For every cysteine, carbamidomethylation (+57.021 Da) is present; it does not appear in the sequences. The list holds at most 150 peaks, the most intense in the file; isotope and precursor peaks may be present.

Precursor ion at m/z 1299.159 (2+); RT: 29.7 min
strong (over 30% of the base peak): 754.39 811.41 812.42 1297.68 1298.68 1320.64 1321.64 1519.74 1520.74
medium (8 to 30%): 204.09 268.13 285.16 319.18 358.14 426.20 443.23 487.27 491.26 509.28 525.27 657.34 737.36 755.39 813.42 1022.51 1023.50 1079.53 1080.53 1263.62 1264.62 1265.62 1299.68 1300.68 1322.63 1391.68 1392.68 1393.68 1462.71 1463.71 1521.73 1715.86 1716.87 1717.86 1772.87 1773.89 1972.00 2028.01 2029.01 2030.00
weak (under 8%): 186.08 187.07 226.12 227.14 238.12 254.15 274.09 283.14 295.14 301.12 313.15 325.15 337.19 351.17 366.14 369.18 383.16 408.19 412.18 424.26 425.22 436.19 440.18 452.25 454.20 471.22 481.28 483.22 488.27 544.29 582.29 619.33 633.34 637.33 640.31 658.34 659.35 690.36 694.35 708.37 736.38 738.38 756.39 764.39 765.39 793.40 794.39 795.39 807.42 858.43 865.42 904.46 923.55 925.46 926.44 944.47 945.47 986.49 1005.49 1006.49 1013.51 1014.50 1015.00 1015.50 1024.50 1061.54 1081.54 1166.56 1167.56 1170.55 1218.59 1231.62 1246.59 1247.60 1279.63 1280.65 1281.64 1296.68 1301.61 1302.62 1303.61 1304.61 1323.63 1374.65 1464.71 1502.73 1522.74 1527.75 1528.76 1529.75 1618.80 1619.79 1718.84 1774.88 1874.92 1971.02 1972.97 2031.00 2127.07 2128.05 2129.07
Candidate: GENGIVGPTGPVGAAGPSGPNGPP(+15.99)GPAGSR
Conf.: 0.90
Modifications: oxidation on P24
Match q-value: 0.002
Source protein: Collagen alpha-2(I) chain (Col1a2, P02466)
Protein positions: 754-783
Measured neutral mass: 2596.303 Da
Assignments: 187.07 [b2]; 226.12 [internal-AGP]; 254.15 [internal-VGP]; 268.13 [internal-GPP(+15.99)]; 283.14 [internal-GPAG]; 285.16 [internal-NGI]; 301.12 [b3]; 313.15 [internal-GPTG]; 319.18 [y3]; 325.15 [internal-GPP(+15.99)G]; 358.14 [b4]; 443.23 [a5]; 452.25 [internal-PTGPV]; 454.20 [b5-NH3]; 471.22 [b5]; 483.22 [internal-P(+15.99)GPAGS]; 487.27 [y5]; 488.27 [y5 13C]; 509.28 [internal-PTGPVG]; 544.29 [y6]; 640.31 [y7-NH3]; 657.34 [y7]; 658.34 [y7 13C]; 659.35 [y7 13C2]; 736.38 [y8-H2O]; 737.36 [y8-NH3]; 754.39 [y8]; 755.39 [y8 13C]; 793.40 [y9-H2O]; 794.39 [y9-NH3]; 795.39 [y9-NH3 13C]; 811.41 [y9]; 812.42 [y9 13C]; 813.42 [y9 13C2]; 858.43 [y20^2]; 865.42 [b10-NH3]; 925.46 [y10]; 1005.49 [y24-H2O^2]; 1014.50 [y24^2]; 1015.00 [y24^2 13C]; 1015.50 [y24^2 13C2]; 1022.51 [y11]; 1023.50 [y11 13C]; 1024.50 [y11 13C2]; 1061.54 [b12-NH3]; 1079.53 [y12]; 1080.53 [y12 13C]; 1081.54 [y12 13C2]; 1166.56 [y13]; 1167.56 [y13 13C]; 1246.59 [y14-NH3]; 1263.62 [y14]; 1264.62 [y14 13C]; 1265.62 [y14 13C2]; 1303.61 [y15-NH3]; 1304.61 [y15-NH3 13C]; 1320.64 [y15]; 1321.64 [y15 13C]; 1374.65 [y16-NH3]; 1391.68 [y16]; 1392.68 [y16 13C]; 1393.68 [y16 13C2]; 1462.71 [y17]; 1463.71 [y17 13C]; 1464.71 [y17 13C2]; 1502.73 [y18-NH3]; 1519.74 [y18]; 1520.74 [y18 13C]; 1521.73 [y18 13C2]; 1522.74 [y18 13C3]; 1618.80 [y19]; 1619.79 [y19 13C]; 1715.86 [y20]; 1716.87 [y20 13C]; 1772.87 [y21]; 2028.01 [y24]; 2029.01 [y24 13C]; 2127.07 [y25]

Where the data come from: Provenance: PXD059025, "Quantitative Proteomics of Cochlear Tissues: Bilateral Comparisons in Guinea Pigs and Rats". Species in the dataset: Rattus norvegicus and Cavia porcellus. Experimental condition: run type: fraction series; material: cochlea (whole tissue); health: healthy; extract: SDS-PAGE in-gel trypsin digest; fraction: gel slice 2. The digestion used trypsin. Which instrument and fragmentation? Q Exactive and HCD.